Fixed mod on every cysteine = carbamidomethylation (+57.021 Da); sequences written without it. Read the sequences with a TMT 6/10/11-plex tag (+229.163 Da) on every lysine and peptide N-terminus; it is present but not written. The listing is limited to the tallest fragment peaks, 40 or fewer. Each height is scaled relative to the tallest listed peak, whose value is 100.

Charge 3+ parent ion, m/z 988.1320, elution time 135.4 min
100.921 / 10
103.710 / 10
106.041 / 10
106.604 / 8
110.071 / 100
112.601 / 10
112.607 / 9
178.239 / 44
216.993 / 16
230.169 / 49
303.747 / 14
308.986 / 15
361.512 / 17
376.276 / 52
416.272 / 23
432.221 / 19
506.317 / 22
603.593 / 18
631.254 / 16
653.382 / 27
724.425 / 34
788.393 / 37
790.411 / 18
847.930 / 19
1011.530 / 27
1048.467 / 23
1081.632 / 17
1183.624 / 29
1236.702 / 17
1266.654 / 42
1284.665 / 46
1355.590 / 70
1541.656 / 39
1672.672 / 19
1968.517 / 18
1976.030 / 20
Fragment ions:
* 432.221 = y4
* 788.393 = y8
* 1048.467 = y10
* 1355.590 = y13
* 1541.656 = y14
* 506.317 = b2
* 653.382 = b3
* 724.425 = b4
* 1011.530 = b7
* 1183.624 = b9
* 1284.665 = b10
* 847.930 = b13++
* 1266.654 = b10-H2O
* 110.071 = Imm-H
* 230.169 = cleaved tag
Possible sequences:
#1 IYFAGTETATHWSGYMEGAVEAGER - high
Mods: only the fixed ones; Molecular formula: C129[13C]4H193N32[15N]O42S; Error: -2.2 ppm; Explained intensity: 61%; Bond coverage: 12 of 24; Observed mass: 2961.374 Da; Order taken from the database: I1-Y2, G5-E7, T8-A9, G14-Y15, M16-E17, G18-E21, A22-R25

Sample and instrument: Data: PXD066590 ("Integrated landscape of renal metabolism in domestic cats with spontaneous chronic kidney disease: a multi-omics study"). This one is from Felis catus. The sample: material: kidney medulla. enzyme=trypsin. For these measurements the instrument was Orbitrap Fusion Lumos.